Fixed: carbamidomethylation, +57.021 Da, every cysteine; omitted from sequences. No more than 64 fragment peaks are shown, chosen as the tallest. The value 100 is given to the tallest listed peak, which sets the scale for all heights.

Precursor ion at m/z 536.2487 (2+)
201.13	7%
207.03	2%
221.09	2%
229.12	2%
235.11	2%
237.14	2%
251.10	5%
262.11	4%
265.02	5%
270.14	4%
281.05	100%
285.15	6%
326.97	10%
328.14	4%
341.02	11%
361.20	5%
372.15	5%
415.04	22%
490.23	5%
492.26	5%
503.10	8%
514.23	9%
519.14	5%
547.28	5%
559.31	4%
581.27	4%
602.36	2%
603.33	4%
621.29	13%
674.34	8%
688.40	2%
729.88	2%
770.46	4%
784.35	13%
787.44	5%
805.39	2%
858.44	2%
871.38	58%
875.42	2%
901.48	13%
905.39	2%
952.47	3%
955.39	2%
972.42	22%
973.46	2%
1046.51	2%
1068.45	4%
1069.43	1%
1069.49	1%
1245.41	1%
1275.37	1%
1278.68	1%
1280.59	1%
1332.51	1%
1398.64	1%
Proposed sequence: VTSYEMWR
Reliability: 0.99
Modified residues: none | Calculated monoisotopic mass: 1070.4855 Da | Precursor error: -2.5 ppm | Cleavages seen: 5 of 7 | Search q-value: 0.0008 | Precursor neutral mass: 1070.483 Da | Order not fixed by the main ion series: E5-M6, W7-R8
Peak labels: [(871.38, "y6"), (972.42, "y7"), (621.29, "y4"), (784.35, "y5"), (201.13, "b2"), (361.20, "y2")]

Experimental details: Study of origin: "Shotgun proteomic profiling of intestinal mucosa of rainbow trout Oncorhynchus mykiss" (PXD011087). Sample origin: Oncorhynchus mykiss. Conditions of this sample: material: posterior intestinal mucosa; treatment: Yersinia ruckeri biotype 1 (CSF007-82) bath exposure; time: 3 days post exposure; extract: FASP tryptic digest. Proteins were cut into peptides with trypsin. Instrument: TripleTOF 5600.